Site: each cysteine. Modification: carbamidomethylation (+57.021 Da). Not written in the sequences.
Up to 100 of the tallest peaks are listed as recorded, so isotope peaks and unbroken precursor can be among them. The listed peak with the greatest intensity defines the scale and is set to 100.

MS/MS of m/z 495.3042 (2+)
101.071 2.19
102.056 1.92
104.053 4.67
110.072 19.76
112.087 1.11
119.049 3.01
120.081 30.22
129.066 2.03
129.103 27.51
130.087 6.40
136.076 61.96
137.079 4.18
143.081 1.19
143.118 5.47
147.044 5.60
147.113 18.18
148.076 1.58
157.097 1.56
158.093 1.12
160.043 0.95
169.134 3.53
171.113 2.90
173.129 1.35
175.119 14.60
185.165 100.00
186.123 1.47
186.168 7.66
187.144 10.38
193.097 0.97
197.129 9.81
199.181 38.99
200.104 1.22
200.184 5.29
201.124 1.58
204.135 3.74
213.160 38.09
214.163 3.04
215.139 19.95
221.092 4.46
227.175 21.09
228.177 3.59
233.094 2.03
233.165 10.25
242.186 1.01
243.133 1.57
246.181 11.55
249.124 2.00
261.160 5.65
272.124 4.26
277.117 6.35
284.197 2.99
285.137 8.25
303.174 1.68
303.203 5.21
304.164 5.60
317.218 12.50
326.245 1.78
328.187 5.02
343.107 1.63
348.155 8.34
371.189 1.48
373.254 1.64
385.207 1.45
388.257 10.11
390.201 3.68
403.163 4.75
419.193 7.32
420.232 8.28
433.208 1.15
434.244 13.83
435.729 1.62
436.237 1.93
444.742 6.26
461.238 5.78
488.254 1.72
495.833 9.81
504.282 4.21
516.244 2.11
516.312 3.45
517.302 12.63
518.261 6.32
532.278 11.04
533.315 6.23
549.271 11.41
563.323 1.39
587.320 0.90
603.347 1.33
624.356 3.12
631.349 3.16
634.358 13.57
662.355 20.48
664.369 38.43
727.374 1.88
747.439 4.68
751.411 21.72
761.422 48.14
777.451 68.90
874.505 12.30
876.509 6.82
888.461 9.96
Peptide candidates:
  LVLFEAAVK (very high, 99%)
Modified residues: none
Chemical formula: C48H80N10O12
Precursor error: -1.9 ppm
Intensity explained: 43%
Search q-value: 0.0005
Stretches of unproven order: none
Fragment matches: 185.165 = a2, 777.451 = y7, 664.369 = y6, 213.160 = b2, 120.081 = imm. F, 129.103 = y1-H2O, 147.113 = y1, 517.302 = y5, 317.218 = y3, 246.181 = y2, 388.257 = y4, 348.155 = internal-FEA, 186.168 = a2 M+1, 419.193 = internal-FEAA, 876.509 = y8, 130.087 = y1-NH3, 461.238 = internal-LFEA, 272.124 = internal-EAA, 390.201 = internal-LFE, 214.163 = b2 M+1, 102.056 = imm. E, 326.245 = b3

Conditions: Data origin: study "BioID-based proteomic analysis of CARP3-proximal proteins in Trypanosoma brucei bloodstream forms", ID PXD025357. Biological source: Trypanosoma brucei. Sample conditions: material: cells; time: bloodstream form. Protein cleavage by trypsin. The data come from Q Exactive. Processing: isotope clusters collapsed and converted to charge 1; other peaks left as measured.